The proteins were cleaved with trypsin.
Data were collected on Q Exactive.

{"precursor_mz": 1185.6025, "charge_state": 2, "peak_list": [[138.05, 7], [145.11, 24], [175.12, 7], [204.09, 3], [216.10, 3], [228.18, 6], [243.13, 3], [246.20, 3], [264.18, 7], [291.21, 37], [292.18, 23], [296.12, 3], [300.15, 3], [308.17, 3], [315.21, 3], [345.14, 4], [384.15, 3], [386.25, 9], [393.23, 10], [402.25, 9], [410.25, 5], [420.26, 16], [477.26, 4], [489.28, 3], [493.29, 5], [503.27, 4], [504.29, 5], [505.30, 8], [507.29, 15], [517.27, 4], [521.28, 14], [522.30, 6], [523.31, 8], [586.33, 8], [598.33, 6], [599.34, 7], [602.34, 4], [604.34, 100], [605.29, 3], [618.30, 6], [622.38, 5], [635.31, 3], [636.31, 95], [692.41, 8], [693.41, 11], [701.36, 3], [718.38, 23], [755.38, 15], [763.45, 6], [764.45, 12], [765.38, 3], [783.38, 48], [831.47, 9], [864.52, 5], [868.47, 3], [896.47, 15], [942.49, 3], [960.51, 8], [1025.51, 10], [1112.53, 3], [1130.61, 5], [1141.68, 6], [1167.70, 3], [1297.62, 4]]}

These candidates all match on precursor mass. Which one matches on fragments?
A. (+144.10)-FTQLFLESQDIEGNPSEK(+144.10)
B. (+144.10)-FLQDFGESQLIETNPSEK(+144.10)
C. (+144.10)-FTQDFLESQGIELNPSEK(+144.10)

C, (+144.10)-FTQDFLESQGIELNPSEK(+144.10). Tally of matched b and y ions: 8 for A, 6 for B and 17 for C.

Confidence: very strong
Peak assignments: y1 = 291.21; y2 = 420.26; y3 = 507.29; y4 = 604.34; y5 = 718.38; y6 = 831.47; y7 = 960.51; y9 = 1130.61; b1 = 292.18; b2 = 393.23; b3 = 521.28; b4 = 636.31; b5 = 783.38; b6 = 896.47; b7 = 1025.51; b8 = 1112.53; b10 = 1297.62; y2-H2O = 402.25; y3-H2O = 489.28; y4-H2O = 586.33; y5-NH3 = 701.36; b3-H2O = 503.27; b4-H2O = 618.30; a1 = 264.18; a3 = 493.29; a5 = 755.38; a6 = 868.47; internal SQ = 216.10; internal LE = 243.13; internal GIE = 300.15; internal TQD = 345.14; tag ion = 145.11